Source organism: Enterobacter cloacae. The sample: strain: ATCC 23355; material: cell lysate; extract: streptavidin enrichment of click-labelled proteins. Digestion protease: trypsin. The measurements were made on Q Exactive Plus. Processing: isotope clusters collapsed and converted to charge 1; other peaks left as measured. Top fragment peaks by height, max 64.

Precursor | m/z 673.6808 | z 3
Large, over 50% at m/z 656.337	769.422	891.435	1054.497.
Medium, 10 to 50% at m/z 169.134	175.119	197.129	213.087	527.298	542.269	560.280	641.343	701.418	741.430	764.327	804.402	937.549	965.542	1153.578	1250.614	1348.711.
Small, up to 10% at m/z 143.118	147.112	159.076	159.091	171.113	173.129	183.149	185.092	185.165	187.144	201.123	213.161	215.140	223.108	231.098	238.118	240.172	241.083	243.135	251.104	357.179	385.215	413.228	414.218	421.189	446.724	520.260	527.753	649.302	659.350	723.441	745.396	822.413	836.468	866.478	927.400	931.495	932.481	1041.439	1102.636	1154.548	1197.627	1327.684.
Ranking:
  RGEAIELPVYSYVEHTR	confident, 99%
Modified residues: none
Calculated monoisotopic mass: 2018.0221 Da
Intensity explained: 72%
Cleavages seen: 11 of 16
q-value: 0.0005
Protein match: Uridine kinase (udk, A0A7H8UFD0)
Peak annotations: 175.119 = y1, 413.228 = y3, 542.269 = y4, 641.343 = y5, 804.402 = y6, 891.435 = y7, 1054.497 = y8, 527.753 = y8 2+, 1153.578 = y9, 1250.614 = y10, 527.298 = b5, 656.337 = b6, 769.422 = b7, 385.215 = b7 2+, 866.478 = b8, 965.542 = b9, 1197.627 = b11-H2O, 741.430 = a7, 937.549 = a9, 169.134 = int. PV-CO, 197.129 = int. PV, 215.140 = int. IE-CO, 223.108 = int. YS-CO, 243.135 = int. IE, 251.104 = int. YS